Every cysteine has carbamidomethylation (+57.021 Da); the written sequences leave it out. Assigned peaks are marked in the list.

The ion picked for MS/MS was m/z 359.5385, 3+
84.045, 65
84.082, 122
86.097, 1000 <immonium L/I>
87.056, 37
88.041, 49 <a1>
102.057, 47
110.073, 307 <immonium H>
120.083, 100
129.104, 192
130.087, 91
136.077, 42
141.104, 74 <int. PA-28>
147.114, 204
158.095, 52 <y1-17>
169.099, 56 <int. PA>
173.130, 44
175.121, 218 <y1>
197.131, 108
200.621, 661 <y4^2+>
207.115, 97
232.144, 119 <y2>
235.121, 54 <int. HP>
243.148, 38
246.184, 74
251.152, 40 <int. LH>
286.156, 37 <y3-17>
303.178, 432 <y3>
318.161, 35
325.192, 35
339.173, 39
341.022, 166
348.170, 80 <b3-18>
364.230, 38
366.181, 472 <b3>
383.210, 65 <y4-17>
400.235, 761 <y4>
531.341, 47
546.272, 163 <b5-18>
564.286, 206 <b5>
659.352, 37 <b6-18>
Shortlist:
#1 DLHPTLPAGR | almost certain
Modifications: none | Calculated mass: 1075.5774 Da | Error: +15.0 ppm | Share of listed intensity explained: 75% | Cleavages seen: 6 of 9 | Protein's organism: Homo sapiens | Observed mass: 1075.594 Da | Residues the ladder does not order: D1-H3, P4-T5

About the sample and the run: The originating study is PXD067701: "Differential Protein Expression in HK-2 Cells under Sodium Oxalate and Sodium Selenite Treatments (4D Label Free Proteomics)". Species sampled: Homo sapiens. Sample conditions: strain: HK-2; material: cells. The enzyme used for digestion was trypsin. Instrument and fragmentation method: Q Exactive, HCD.